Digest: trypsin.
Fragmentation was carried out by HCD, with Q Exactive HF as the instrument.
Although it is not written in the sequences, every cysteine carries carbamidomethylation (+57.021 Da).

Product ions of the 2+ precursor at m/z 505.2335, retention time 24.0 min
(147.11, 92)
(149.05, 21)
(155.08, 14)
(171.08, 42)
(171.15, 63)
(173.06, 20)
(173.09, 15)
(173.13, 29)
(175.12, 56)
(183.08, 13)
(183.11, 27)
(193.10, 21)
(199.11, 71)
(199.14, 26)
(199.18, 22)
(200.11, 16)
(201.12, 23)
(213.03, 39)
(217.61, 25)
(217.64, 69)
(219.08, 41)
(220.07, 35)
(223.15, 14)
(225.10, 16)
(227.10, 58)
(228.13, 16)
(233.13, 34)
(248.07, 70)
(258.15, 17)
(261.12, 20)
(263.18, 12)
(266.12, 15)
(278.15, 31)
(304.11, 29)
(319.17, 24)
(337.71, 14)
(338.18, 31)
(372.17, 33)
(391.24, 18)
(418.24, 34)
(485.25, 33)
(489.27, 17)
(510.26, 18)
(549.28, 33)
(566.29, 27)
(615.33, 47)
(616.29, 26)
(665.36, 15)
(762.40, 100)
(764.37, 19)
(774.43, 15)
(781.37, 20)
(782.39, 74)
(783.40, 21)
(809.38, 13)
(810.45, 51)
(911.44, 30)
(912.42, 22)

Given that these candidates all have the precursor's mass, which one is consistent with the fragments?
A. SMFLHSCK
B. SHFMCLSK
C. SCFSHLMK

Option C. b and y ions matched: 4 for A, 3 for B and 6 for C.

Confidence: probable, 95%
Assignments:
y1 147.11
a2 220.07
b2 248.07
y2-NH3 261.12
y2 278.15
int(SHL) 338.18
int(FSH) 372.17
y3 391.24
int(FSHL) 485.25
y5 615.33
y6 762.40